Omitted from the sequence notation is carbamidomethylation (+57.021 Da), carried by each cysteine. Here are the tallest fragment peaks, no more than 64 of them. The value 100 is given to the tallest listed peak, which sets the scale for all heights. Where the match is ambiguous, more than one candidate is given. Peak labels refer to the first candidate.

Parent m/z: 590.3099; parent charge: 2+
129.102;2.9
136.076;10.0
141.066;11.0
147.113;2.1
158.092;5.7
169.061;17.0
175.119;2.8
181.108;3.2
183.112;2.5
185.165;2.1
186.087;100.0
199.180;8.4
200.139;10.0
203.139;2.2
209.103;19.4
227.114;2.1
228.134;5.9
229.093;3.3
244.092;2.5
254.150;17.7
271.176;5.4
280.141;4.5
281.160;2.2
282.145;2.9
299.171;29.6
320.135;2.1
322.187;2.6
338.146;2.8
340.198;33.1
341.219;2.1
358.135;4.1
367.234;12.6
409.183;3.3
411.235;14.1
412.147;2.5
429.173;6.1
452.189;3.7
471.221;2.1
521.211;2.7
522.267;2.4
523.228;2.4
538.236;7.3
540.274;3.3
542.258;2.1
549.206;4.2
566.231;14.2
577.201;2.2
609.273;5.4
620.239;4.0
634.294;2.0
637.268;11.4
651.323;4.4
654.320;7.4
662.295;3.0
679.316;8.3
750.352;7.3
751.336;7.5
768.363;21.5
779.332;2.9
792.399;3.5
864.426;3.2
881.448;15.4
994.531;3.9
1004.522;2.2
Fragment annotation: 186.087 b2, 340.198 y3, 299.171 b3, 768.363 y7, 209.103 internal AH, 169.061 b2-NH3, 881.448 y8, 411.235 y4, 200.139 internal NL-CO, 751.336 y7-NH3, 654.320 y6, 750.352 y7-H2O, 429.173 internal NNEA, 228.134 internal NL, 158.092 a2, 271.176 a3, 280.141 internal AHA, 358.135 internal NNE, 994.531 y9, 452.189 internal NEAH, 409.183 internal EAHA, 540.274 y5, 229.093 internal NN, 864.426 y8-NH3, 181.108 internal AH-CO, 282.145 b3-NH3, 338.146 internal EAH, 322.187 y3-H2O, 244.092 internal NE, 522.267 y5-H2O, 281.160 b3-H2O, 203.139 y2, 341.219 internal NLL, 320.135 internal EAH-H2O, 471.221 internal LNNE
Candidates:
* ANLLNNEAHAI: secure
PTMs: none; Theoretical neutral mass: 1178.6044 Da; Error: +0.7 ppm; Bond coverage: 8 of 10; Taxon: Homo sapiens; Order not fixed by the main ion series: A1-N2, A10-I11

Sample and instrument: Sample origin: Homo sapiens. The sample: clinical group: histologically normal; time: adult; material: monocytes; extract: basic reversed-phase peptide fractionation; method: basic reversed-phase fractionation, LTQ Orbitrap Elite; fraction: 17. Fragmented by HCD.